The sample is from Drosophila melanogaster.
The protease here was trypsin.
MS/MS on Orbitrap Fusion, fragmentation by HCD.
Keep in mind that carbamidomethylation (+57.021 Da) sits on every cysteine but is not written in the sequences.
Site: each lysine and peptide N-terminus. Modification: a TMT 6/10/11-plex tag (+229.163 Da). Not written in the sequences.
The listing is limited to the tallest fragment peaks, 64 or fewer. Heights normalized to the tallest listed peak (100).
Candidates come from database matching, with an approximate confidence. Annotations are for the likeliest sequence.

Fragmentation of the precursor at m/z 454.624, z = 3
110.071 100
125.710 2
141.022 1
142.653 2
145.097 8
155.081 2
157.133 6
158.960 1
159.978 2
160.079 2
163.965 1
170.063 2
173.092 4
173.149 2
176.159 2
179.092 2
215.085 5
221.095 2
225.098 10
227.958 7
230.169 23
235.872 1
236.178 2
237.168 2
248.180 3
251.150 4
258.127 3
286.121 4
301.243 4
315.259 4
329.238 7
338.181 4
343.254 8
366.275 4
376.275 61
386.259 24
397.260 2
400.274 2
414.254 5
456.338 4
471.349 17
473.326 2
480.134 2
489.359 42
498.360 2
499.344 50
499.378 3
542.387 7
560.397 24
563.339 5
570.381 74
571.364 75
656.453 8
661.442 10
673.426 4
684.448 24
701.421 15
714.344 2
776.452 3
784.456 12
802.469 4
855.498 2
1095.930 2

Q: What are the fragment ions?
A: 145.097 [int(TA-CO)] | 155.081 [int(TA-H2O)] | 173.092 [int(TA)] | 230.169 [intact tag] | 301.243 [a_1] | 329.238 [b_1] | 376.275 [y_1] | 386.259 [b_2] | 471.349 [a_3] | 489.359 [y_2] | 499.344 [b_3] | 542.387 [y_3-H2O] | 560.397 [y_3] | 570.381 [b_4] | 661.442 [y_4] | 673.426 [a_5] | 701.421 [b_5] | 784.456 [b_6-H2O] | 802.469 [b_6] | 855.498 [b_7-H2O]

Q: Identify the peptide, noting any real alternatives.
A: VGIAMTAIK
Confidence: firm

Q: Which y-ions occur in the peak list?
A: y1, y2, y3 and y4.

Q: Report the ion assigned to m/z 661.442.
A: Assignment for m/z 661.442: y_4, i.e. the last 4 residues (TAIK), charge 1+.